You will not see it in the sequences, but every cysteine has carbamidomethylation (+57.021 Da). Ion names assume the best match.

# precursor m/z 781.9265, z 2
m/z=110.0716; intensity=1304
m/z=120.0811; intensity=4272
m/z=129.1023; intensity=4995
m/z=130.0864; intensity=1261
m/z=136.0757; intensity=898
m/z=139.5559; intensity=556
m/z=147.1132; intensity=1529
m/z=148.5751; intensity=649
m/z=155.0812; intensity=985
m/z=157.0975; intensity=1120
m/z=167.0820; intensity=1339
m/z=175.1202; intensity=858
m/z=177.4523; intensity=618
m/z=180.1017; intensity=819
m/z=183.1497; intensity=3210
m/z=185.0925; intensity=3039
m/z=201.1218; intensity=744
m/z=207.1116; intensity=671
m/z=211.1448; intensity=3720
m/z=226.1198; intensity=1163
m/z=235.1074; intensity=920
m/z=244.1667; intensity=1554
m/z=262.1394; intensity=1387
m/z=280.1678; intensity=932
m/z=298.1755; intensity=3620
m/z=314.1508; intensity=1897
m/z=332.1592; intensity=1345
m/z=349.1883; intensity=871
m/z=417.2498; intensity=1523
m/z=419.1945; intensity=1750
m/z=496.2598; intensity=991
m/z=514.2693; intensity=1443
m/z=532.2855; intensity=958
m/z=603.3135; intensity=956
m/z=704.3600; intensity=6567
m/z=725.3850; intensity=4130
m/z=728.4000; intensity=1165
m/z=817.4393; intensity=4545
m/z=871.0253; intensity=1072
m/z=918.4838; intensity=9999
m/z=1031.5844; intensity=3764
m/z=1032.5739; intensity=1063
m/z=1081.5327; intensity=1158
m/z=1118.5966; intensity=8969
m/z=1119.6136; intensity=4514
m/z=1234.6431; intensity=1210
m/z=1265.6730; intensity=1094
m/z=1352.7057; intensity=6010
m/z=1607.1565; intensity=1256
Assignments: 147.1132 y1 | 262.1394 y2 | 603.3135 y5 | 704.3600 y6 | 817.4393 y7 | 918.4838 y8 | 1031.5844 y9 | 1118.5966 y10 | 1265.6730 y11 | 1352.7057 y12 | 725.3850 y13 2+ | 211.1448 b2 | 298.1755 b3 | 532.2855 b5 | 129.1023 y1-H2O | 130.0864 y1-NH3 | 280.1678 b3-H2O | 514.2693 b5-H2O | 728.4000 b7-H2O | 183.1497 a2 | 157.0975 int PS-CO | 167.0820 int PS-H2O | 185.0925 int PS | 201.1218 int SL | 207.1116 int SF-CO | 235.1074 int SF | 314.1508 int PSF-H2O | 332.1592 int PSF | 419.1945 int PSFS | 120.0811 Imm-F
Best match: LPSFSLTLTNNLDK (99%)
PTMs: none
Intensity explained: 79%
Backbone bonds with an ion: 11 of 13
Protein match: E3 ubiquitin-protein ligase TRIM69 (TRIM69, Q86WT6)
Neutral mass: 1561.838 Da
Stretches of unproven order: N10-L12

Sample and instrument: Species sampled: Homo sapiens. The spectra were recorded with HCD fragmentation.